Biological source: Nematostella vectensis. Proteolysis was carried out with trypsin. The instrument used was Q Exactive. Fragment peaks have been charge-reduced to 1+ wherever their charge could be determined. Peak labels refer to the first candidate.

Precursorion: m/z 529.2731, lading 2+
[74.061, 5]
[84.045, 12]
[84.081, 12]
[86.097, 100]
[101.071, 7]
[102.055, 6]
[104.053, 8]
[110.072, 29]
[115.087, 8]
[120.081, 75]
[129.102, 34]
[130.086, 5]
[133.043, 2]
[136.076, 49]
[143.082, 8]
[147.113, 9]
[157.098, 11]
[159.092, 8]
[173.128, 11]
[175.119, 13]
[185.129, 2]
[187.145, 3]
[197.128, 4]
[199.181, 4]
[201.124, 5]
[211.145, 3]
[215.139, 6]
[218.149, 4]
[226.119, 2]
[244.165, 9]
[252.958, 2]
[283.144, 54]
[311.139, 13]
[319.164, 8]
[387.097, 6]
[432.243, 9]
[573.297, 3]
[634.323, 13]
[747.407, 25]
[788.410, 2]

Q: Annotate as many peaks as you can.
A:
m/z 147.113: y_1+ +K
m/z 319.164: y_3+ +GD
m/z 432.243: y_4+ +L
m/z 634.323: y_6+ +AM
m/z 747.407: y_7+ +L
m/z 311.139: b_2+ +FY
m/z 129.102: y_1-H2O+
m/z 130.086: y_1-NH3+
m/z 283.144: a_2+
m/z 185.129: int(LA)
m/z 84.081: Imm-K-NH3
m/z 86.097: Imm-L/I
m/z 104.053: Imm-M
m/z 120.081: Imm-F
m/z 136.076: Imm-Y

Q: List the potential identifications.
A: FYLAMLGDK (almost certain, 99%)

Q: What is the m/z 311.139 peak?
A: m/z 311.139 is due to b_2+, that is, the first 2 residues (FY), charge 1+.

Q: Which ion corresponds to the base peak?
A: The identity of the m/z 86.097 peak is Imm-L/I: the immonium ion of leucine or isoleucine.